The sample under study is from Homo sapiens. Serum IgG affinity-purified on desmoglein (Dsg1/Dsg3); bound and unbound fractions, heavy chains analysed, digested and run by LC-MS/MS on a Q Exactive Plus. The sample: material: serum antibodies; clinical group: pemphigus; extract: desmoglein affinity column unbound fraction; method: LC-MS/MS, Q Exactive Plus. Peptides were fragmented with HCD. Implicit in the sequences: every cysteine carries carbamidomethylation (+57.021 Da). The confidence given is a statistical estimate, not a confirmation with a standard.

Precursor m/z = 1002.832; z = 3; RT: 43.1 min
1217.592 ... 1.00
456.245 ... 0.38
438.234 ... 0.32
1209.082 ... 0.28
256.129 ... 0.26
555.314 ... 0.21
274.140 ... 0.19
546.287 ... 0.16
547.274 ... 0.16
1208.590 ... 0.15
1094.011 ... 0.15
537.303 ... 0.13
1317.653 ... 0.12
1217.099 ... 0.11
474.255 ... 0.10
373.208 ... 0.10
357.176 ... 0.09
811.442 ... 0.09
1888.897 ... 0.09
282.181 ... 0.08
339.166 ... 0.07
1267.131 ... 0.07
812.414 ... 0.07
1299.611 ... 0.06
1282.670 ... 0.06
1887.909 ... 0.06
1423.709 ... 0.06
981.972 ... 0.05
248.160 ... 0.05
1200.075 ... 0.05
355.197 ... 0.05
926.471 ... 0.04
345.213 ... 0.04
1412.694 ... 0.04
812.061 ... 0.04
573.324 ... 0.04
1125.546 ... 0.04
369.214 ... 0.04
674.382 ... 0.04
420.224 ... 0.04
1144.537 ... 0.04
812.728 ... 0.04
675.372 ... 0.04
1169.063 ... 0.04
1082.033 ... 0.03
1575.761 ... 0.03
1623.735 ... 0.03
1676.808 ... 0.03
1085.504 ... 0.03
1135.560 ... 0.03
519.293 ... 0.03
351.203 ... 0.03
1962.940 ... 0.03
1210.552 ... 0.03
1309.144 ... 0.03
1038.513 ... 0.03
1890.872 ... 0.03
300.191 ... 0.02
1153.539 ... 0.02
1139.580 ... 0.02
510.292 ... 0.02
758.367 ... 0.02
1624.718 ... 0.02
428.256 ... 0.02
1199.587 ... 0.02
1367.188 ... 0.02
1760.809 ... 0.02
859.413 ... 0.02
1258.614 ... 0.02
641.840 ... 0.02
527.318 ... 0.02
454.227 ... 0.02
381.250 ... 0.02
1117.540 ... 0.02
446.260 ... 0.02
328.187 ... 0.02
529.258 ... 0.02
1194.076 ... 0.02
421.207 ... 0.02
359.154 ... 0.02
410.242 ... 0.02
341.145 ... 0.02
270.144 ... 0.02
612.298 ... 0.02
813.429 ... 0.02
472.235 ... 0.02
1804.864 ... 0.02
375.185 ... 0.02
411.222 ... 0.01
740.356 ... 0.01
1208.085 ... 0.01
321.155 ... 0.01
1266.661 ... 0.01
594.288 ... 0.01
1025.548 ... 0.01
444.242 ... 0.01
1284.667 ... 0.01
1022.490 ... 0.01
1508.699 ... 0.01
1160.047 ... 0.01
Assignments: y2+ +TK at 248.160 | y5+ +PSN at 546.287 | y6+ +K at 674.382 | y7+ +H at 811.442 | y8+ +N[Deamidated] at 926.471 | y10+ +NV at 1139.580 | y11+ +C at 1299.611 | y12+ +I at 1412.694 | y13+ +Y at 1575.761 | y14+ +T at 1676.808 | y15+ +Q at 1804.864 | y17+ +GT at 1962.940 | y17++ at 981.972 | y18++ +L at 1038.513 | y19++ +S at 1082.033 | y20++ +S at 1125.546 | y21++ +S at 1169.063 | y22++ +P at 1217.592 | y23++ +V at 1267.131 | y24++ +T at 1317.653 | y25++ +V at 1367.188 | b3+ +SSV at 274.140 | b4+ +V at 373.208 | b5+ +T at 474.255 | b6+ +V at 573.324 | y5-NH3+ at 529.258 | y16-H2O+ at 1887.909 | y16-NH3+ at 1888.897 | y21-H2O++ at 1160.047 | y22-H2O++ at 1208.590 | y22-NH3++ at 1209.082 | y23-NH3++ at 1258.614 | y24-NH3++ at 1309.144 | b3-H2O+ at 256.129 | b4-H2O+ at 355.197 | b5-H2O+ at 456.245 | b6-H2O+ at 555.314 | a4+ at 345.213 | a5+ at 446.260 | internal-VVT-H2O at 282.181 | internal-VVT at 300.191 | internal-PSSS at 359.154 | internal-SSSL at 375.185
Rank 1: SSVVTVPSSSLGTQTYICNVN[Deamidated]HKPSNTK (0.85) or SSVVTVPSSSLGTQTYICNVNHKPSN[Deamidated]TK (0.15)
Localization is not certain.
Formula: C127H208N36O46S
Explained intensity: 65%
Bonds covered: 20 of 27
Order taken from the database: S1-V3, G12-T13, N19-V20, P24-N26, T27-K28